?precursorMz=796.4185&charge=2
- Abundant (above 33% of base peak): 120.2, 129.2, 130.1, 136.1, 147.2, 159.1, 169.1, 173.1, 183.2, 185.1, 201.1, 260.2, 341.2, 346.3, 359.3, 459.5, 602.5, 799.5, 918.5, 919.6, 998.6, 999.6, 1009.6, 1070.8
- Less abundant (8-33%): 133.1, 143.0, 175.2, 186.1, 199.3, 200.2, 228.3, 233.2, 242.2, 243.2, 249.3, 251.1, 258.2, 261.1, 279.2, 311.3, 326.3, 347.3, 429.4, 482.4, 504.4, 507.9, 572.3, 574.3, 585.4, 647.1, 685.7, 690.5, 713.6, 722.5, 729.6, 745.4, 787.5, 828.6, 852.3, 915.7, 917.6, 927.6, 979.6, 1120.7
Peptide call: EDNYASLGGLLIAQK
Certainty: 99%
Elemental formula: C70H114N18O24
Bond coverage: 8 of 14
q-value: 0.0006
Protein: UPF0053 protein BU323 (BU323, P57408)
Observed mass: 1590.822 Da
Order not fixed by the main ion series: E1-N3, S6-L7, G8-L10, A13-Q14
Interpreted peaks:
147.2: y1 +K
346.3: y3 +AQ
459.5: y4 +I
572.3: y5 +L
799.5: y8 +GGL
999.6: y10 +SL
1070.8: y11 +A
359.3: b3 +EDN
129.2: y1-18
341.2: b3-18
787.5: prec-18(2+)
136.1: imm. Y

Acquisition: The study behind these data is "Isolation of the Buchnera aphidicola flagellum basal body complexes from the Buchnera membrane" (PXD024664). The sample was taken from Buchnera aphidicola str. APS (Acyrthosiphon pisum). Tests a procedure to isolate flagellum basal body complexes from the membrane of the aphid endosymbiont Buchnera aphidicola. Samples were taken at five successive purification steps (lysate, pH 10, first spin, third spin, final pellet) and analysed by proteomics to follow the enrichment of flagellum-related proteins. Conditions of this sample: strain: APS (symbiont of Acyrthosiphon pisum); material: Buchnera cells isolated from pea aphids; host: Acyrthosiphon pisum line LSR1, 4th instar. Cleaved with trypsin. Which instrument? Orbitrap Fusion. Fragment masses are of low resolution, good to about 0.5 m/z.